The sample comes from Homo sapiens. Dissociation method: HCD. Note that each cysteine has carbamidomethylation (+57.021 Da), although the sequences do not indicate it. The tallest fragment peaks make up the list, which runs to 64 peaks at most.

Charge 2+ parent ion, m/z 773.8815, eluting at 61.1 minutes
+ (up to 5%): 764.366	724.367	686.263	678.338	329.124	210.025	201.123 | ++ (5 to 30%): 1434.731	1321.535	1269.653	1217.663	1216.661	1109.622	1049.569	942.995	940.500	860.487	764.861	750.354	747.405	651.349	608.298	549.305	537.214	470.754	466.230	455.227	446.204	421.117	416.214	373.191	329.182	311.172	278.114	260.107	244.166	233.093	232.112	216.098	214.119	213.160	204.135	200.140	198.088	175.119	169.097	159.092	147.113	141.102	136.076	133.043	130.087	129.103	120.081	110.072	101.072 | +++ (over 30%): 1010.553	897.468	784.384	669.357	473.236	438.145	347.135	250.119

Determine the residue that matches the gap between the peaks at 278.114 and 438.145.
Observed difference: 160.031. Matching residue: cysteine (C) with carbamidomethylation. Residue mass: 160.031.

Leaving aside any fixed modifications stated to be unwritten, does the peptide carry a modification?
No modifications to list.

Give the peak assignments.
y1 +K = 147.113; y2 +G = 204.135; y4 +PD = 416.214; y5 +G = 473.236; y7 +PV = 669.357; y8 +D = 784.384; y9 +L = 897.468; y10 +I = 1010.553; y11 +V = 1109.622; y12 +C = 1269.653; b2 +NY = 278.114; b3 +C = 438.145; b4 +V = 537.214; y1-H2O = 129.103; y1-NH3 = 130.087; y5-H2O = 455.227; y7-H2O = 651.349; b2-H2O = 260.107; b3-NH3 = 421.117; a2 = 250.119; int VI = 213.160; int CVI = 373.191; int PVGPD = 466.230; immonium C(cam) = 133.043; immonium Y = 136.076

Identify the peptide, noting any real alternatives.
NYCVILDPVGPDGK
P(correct): 0.99
Likely interfering peptide: QSLPATSIPTPASFK/2 at m/z 772.92, with b2 = 216.098; b3 = 329.182; y5 = 549.305; y7 = 747.405; y8 = 860.487; y12 = 1216.661